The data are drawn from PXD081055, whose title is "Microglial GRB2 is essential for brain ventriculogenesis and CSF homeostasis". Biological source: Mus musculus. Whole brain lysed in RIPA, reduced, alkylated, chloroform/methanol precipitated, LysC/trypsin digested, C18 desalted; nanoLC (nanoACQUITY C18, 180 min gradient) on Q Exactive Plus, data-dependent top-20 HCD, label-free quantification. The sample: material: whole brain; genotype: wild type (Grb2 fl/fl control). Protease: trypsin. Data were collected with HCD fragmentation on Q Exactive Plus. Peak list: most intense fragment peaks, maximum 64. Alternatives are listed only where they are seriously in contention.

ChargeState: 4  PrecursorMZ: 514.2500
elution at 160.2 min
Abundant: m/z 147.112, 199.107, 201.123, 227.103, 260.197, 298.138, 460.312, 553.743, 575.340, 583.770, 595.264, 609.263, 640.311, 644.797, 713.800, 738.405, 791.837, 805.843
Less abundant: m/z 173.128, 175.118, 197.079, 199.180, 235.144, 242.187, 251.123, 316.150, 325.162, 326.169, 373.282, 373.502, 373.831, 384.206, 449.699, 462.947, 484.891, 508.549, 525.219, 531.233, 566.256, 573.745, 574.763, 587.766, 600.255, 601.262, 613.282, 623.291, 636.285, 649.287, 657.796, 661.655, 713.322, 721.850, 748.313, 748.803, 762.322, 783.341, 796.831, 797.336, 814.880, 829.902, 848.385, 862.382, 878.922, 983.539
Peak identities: y1 147.112, y2 260.197, y3 373.282, y4 460.312, y5 613.282, y9 2+ 583.770, y10 2+ 640.311, y11 2+ 721.850, y14 2+ 878.922, b3 298.138, y2-H2O 242.187, y9-H2O 2+ 574.763, y11-NH3 2+ 713.322, b6-NH3 595.264, internal-EVS 316.150, internal-PEV 326.169
Possible sequences:
  APEVSQYIYQVYDSILK plus a calcium ion in place of two protons (+37.947 Da), site not determined 90%
Observed mass: 2052.971 Da